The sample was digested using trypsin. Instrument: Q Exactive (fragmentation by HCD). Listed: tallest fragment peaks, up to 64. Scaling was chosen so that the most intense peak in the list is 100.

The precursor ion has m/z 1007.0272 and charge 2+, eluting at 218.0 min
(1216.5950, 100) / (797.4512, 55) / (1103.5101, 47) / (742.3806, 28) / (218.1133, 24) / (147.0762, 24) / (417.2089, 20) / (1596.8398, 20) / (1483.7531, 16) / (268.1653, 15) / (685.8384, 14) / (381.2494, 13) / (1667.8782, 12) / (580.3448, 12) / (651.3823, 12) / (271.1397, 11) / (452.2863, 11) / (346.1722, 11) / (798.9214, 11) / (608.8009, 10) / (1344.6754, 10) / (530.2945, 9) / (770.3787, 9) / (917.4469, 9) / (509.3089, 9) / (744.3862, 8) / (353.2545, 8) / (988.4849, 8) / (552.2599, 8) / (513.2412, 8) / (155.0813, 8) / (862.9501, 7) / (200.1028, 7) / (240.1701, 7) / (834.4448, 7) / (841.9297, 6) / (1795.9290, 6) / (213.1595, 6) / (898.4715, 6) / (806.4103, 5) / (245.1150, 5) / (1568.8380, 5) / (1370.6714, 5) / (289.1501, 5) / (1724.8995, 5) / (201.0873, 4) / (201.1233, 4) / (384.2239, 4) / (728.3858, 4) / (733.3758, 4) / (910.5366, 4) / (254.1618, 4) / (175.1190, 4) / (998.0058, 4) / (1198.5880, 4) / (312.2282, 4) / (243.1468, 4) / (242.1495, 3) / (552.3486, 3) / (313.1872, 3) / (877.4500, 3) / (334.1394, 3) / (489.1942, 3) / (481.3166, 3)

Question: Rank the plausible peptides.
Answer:
  RPSGDGTVFADIPGLIAGAAQ - 0.99

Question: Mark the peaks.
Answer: 147.08 [y1], 155.08 [PG internal], 200.10 [y2-18], 201.09 [y2-17], 201.12 [TV internal], 218.11 [y2], 242.15 [IAG internal], 254.16 [b2], 268.17 [IPG internal], 271.14 [y3-18], 289.15 [y3], 313.19 [IAGA internal], 334.14 [FAD internal], 346.17 [y4], 381.25 [IPGL internal], 417.21 [y5], 452.29 [PGLIA internal], 509.31 [PGLIAG internal], 513.24 [b5], 530.29 [y6], 552.26 [b11^2], 608.80 [b12^2], 685.84 [b14^2], 733.38 [b15-18^2], 742.38 [b15^2], 770.38 [b8], 797.45 [y9], 798.92 [b16^2], 834.44 [b17^2], 862.95 [b18^2], 898.47 [b19^2], 910.54 [y10], 917.45 [b9], 988.48 [b10], 1103.51 [b11], 1198.59 [b12-18], 1216.60 [b12], 1370.67 [b14], 1483.75 [b15], 1568.84 [a16], 1596.84 [b16], 1667.88 [b17], 1724.90 [b18], 1795.93 [b19]

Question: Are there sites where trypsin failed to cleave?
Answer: Zero.

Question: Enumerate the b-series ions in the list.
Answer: b2, b5, b8, b9, b10, b11, b12, b14, b15, b16, b17, b18 and b19.